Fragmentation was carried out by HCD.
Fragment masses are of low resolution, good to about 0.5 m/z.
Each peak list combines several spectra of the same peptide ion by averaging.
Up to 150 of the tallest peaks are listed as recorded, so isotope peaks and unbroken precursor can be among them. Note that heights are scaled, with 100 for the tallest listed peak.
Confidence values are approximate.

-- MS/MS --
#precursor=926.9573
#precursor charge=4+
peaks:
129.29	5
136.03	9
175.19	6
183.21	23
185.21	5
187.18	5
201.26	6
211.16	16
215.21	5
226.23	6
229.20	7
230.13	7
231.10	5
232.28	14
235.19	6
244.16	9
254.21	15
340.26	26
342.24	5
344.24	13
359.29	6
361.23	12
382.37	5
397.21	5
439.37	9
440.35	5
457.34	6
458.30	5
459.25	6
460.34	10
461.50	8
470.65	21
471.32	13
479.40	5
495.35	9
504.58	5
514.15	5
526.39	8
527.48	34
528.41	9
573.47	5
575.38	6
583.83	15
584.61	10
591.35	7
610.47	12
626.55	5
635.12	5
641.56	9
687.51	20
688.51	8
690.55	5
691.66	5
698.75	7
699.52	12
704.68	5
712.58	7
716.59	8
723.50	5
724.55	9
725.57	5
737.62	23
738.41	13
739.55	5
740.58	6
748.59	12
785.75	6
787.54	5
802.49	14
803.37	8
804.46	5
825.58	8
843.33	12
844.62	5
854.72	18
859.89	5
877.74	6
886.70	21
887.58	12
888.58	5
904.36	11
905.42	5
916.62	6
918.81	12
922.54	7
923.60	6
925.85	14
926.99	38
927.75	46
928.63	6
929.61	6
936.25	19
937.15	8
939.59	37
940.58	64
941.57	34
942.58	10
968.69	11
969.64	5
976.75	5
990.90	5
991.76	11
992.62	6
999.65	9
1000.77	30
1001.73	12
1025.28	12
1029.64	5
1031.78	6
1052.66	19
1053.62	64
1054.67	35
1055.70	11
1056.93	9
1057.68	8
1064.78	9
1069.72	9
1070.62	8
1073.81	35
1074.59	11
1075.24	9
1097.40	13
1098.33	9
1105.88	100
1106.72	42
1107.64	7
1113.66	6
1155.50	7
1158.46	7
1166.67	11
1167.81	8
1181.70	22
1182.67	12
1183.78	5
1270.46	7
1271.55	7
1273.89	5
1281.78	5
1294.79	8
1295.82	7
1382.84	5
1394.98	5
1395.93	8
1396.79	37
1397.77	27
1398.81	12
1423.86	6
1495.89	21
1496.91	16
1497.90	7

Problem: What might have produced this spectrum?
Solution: RPGAIDNTDLIDDVPLEVSNM[Oxidation]EIEIHDNLVEGR
Chance of being right: 0.99

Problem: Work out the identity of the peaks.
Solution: 129.29 a1 | 175.19 y1 | 215.21 y2-NH3 | 226.23 a2 | 232.28 y2 | 254.21 b2 | 344.24 y3-NH3 or y6(2+) | 361.23 y3 | 382.37 b4 | 460.34 y4 | 495.35 b5 | 527.48 b10(2+) | 573.47 y5 | 583.83 b11(2+) | 610.47 b6 | 641.56 b12(2+) | 687.51 y6 | 688.51 y6 13C | 724.55 b7 | 725.57 b7 13C | 737.62 y19(3+) | 748.59 b14(2+) | 802.49 y7 | 803.37 y7 13C | 825.58 b8 | 886.70 y15(2+) | 936.25 y16(2+) | 939.59 y8 | 940.58 b9 | 941.57 b9 13C | 991.76 y17-H2O(2+) | 1000.77 y17(2+) | 1052.66 y9 | 1053.62 b10 | 1054.67 b10 13C | 1105.88 y19(2+) | 1166.67 b11 | 1167.81 b11 13C | 1181.70 y10 | 1182.67 y10 13C | 1281.78 b12 | 1294.79 y11 | 1295.82 y11 13C | 1396.79 b13 | 1397.77 b13 13C | 1423.86 y12 | 1495.89 b14 | 1496.91 b14 13C

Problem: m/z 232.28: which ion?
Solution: The signal at m/z 232.28 is annotated y2: the last 2 residues (GR), charge 1+.

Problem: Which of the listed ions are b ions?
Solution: b2, b4, b5, b6, b7, b8, b9, b10, b11, b12, b13 and b14.

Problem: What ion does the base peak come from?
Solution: m/z 1105.88 corresponds to y19(2+), i.e. the last 19 residues (PLEVSNMEIEIHDNLVEGR), charge 2+.